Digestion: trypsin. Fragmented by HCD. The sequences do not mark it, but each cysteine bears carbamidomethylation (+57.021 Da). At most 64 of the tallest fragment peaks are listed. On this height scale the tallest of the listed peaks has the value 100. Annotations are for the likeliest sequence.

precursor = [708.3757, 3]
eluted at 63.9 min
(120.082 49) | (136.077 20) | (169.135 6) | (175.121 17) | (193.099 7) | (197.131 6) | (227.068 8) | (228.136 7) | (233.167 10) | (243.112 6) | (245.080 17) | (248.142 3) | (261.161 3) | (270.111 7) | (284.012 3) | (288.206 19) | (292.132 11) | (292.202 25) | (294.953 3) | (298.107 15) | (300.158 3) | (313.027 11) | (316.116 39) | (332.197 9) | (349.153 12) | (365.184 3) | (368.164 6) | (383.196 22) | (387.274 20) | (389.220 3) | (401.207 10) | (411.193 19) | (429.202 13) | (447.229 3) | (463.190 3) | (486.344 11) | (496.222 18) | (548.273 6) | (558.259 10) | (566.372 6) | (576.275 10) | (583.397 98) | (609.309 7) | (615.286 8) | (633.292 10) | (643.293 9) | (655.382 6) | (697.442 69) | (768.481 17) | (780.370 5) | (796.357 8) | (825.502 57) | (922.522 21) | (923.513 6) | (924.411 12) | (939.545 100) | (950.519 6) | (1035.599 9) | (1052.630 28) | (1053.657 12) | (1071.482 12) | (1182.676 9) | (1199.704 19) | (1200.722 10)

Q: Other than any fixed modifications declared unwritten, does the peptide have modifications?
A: No reportable modification.

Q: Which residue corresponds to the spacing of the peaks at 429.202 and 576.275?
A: A residue mass of 147.068, that of phenylalanine (F), matches the observed gap of 147.073.

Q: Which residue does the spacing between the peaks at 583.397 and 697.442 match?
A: Here the gap is 114.045, a match for asparagine (N) with its residue mass of 114.043.

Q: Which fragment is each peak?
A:
- 120.082: immonium F
- 136.077: immonium Y
- 169.135: int(PV-CO)
- 175.121: y1
- 197.131: int(PV)
- 227.068: b2-H2O
- 228.136: int(LN)
- 233.167: int(LF-CO)
- 243.112: int(NGA)
- 245.080: b2
- 261.161: int(LF)
- 288.206: y2
- 292.132: int(YQ)
- 292.202: y5 2+
- 298.107: b3-H2O
- 300.158: int(DAL)
- 316.116: b3
- 332.197: int(ALF)
- 349.153: int(GYQ)
- 368.164: int(FGY)
- 387.274: y3
- 389.220: int(QFL)
- 401.207: a4
- 411.193: b4-H2O
- 429.202: b4
- 447.229: int(DALF)
- 486.344: y4
- 496.222: int(FGYQ)
- 548.273: a5
- 558.259: b5-H2O
- 566.372: y5-NH3
- 576.275: b5
- 583.397: y5
- 615.286: b6-H2O
- 633.292: b6
- 697.442: y6
- 768.481: y7
- 796.357: b7
- 825.502: y8
- 922.522: y9-NH3
- 924.411: b8
- 939.545: y9
- 1035.599: y10-NH3
- 1052.630: y10
- 1071.482: b9
- 1182.676: y11-NH3
- 1199.704: y11

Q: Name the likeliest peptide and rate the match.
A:
1. EDALFGYQFLNGANPVVLR [almost certain, 99%]

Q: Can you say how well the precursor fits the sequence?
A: theoretical_mz=708.3689; error=+9.7 ppm.

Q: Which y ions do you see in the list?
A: y1, y2, y3, y4, y5, y6, y7, y8, y9, y10 and y11.

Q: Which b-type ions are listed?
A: b2, b3, b4, b5, b6, b7, b8 and b9.